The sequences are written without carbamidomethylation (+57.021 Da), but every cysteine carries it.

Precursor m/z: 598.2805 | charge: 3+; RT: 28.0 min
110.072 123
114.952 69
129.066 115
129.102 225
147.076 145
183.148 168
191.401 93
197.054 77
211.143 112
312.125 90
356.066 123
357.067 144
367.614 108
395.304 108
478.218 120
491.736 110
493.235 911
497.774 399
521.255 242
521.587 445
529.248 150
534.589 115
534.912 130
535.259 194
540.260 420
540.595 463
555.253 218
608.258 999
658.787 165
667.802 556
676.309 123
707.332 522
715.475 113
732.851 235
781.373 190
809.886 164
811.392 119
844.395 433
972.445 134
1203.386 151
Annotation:
immonium H	110.072
a2+	147.076
internal-PL-CO	183.148
internal-PL	211.143
y9-NH3++	478.218
y5+	493.235
y14+++	521.255
y14+++ iso1	521.587
y15+++	540.260
y15+++ iso1	540.595
y10++	555.253
y6+	608.258
y12-NH3++	667.802
y12++	676.309
y7+	707.332
y13++	732.851
y14++	781.373
y15++	809.886
y8+	844.395
y9+	972.445
Proposed sequence: SSGPLQNHQHVDSSSGR
Est. probability: 99%
Modified residues: none; Formula: C71H113N27O28; Monoisotopic mass: 1791.8248 Da; Bond coverage: 10 of 16; Precursor neutral mass: 1791.820 Da

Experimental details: Biological source: Homo sapiens. Fragment ions were generated by HCD.